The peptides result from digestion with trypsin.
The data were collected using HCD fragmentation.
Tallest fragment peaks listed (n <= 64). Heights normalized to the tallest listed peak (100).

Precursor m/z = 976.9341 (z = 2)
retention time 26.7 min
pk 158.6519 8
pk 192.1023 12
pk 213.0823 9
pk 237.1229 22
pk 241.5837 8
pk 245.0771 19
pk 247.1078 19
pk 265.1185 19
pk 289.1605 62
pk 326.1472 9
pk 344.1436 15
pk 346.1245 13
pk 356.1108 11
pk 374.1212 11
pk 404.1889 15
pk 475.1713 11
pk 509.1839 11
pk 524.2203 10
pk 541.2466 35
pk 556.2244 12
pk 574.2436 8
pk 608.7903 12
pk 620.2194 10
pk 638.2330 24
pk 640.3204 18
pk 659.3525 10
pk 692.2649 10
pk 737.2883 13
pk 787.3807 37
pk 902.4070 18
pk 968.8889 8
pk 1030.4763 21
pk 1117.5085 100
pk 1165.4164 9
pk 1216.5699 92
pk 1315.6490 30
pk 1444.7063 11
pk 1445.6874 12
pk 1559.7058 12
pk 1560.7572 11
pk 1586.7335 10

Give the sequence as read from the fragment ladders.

Precursor m/z 976.9341 at 2+ works out to 1951.854 Da neutral mass.

The y series goes from the C-terminus, and its starting value is water plus a proton (19.018):
y2 289.1605: +270.1427 = possibly N + R
y3 404.1889: +115.0284 = D
y4 541.2466: +137.0577 = H
y5 640.3204: +99.0738 = V
y6 787.3807: +147.0603 = F
y7 902.4070: +115.0263 = D
y8 1030.4763: +128.0693 = Q
y9 1117.5085: +87.0322 = S
y10 1216.5699: +99.0614 = V
y11 1315.6490: +99.0791 = V
y12 1444.7063: +129.0573 = E
Step from the final y ion to the whole peptide (MH+): 508.15 = a gap of unknown composition

For the b series, read from the N-terminus and start from a proton (1.007):
b2 265.1185: +264.1112 = possibly T + Y
b4 509.1839: +244.0654 = possibly D + E
b5 638.2330: +129.0491 = E
b6 737.2883: +99.0553 = V

The steps fix [264.1112 Da][244.0654 Da]EVVSQDFVHD[270.1427 Da], where a mass stands for residues that they leave open.

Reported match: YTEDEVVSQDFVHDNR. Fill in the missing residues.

YT weighs 264.111, for the gap of 264.1112.
ED weighs 244.070, for the gap of 244.0654.
NR weighs 270.144, for the gap of 270.1427.
The whole peptide comes to 1951.855 Da, against 1951.854 measured.

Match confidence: 0.99
Fragment ions:
y9: 1117.5085
y10: 1216.5699
y2: 289.1605
y6: 787.3807
y4: 541.2466
y11: 1315.6490
b5: 638.2330
a2: 237.1229
y8: 1030.4763
int. ED: 245.0771
b2-H2O: 247.1078
b2: 265.1185
y7: 902.4070
y5: 640.3204
y3: 404.1889
int. DEV: 344.1436
int. TED: 346.1245
b6: 737.2883
y10^2: 608.7903
y13: 1559.7058
y12: 1444.7063
int. EDE-H2O: 356.1108
int. EDE: 374.1212
b4: 509.1839
b5-H2O: 620.2194
y4-NH3: 524.2203